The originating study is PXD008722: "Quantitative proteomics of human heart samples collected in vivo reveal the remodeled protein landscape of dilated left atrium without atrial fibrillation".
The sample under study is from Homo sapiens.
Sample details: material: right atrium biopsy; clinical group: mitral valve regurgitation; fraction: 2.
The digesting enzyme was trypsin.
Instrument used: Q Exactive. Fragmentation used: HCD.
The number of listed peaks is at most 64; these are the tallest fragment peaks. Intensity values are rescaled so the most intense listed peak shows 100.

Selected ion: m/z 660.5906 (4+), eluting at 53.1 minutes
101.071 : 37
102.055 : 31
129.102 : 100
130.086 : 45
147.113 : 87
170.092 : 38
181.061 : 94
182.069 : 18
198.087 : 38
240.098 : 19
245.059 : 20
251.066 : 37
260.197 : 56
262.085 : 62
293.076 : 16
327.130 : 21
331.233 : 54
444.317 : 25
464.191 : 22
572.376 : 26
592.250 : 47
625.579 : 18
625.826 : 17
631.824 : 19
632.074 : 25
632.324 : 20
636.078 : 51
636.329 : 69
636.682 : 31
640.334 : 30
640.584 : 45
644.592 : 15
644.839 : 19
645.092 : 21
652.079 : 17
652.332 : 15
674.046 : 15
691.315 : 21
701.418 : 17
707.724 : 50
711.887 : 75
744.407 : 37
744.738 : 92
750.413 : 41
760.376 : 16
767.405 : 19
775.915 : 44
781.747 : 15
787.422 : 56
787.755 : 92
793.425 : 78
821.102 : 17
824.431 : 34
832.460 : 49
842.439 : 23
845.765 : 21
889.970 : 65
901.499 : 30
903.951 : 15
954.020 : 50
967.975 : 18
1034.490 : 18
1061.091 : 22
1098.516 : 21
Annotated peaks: 147.11 -> y1 +K; 260.20 -> y2 +L; 331.23 -> y3 +A; 444.32 -> y4 +I; 572.38 -> y5 +Q; 701.42 -> y6 +E; 901.50 -> y8 +EA; 711.89 -> y12(2+); 775.92 -> y13(2+) +Q; 832.46 -> y14(2+) +L; 889.97 -> y15(2+) +D; 954.02 -> y16(2+) +K; 674.05 -> y17(3+) +I; 1061.09 -> y18(2+) +T; 707.72 -> y18(3+); 750.41 -> y19(3+) +Q; 793.43 -> y20(3+) +E; 842.44 -> y21(3+) +M(ox); 262.09 -> b2 +NM(ox); 1034.49 -> b17(2+); 1098.52 -> b18(2+) +Q; 129.10 -> y1-H2O; 130.09 -> y1-NH3; 767.41 -> y13-NH3(2+); 198.09 -> b2-CH4SO; 245.06 -> b2-NH3; 327.13 -> b3-CH4SO; 644.59 -> parent-CH4SO(4+); 101.07 -> immonium Q; 102.06 -> immonium E; 644.84 -> parent-CH4SO(4+) M+1; 645.09 -> parent-CH4SO(4+) M+2
Call: NM(ox)EQTIKDLQHRLDEAEQIALK
How sure: 99%
Other contenders: none
Calculated mass: 2638.3385 Da
Intensity explained: 54%
Neutral mass: 2638.333 Da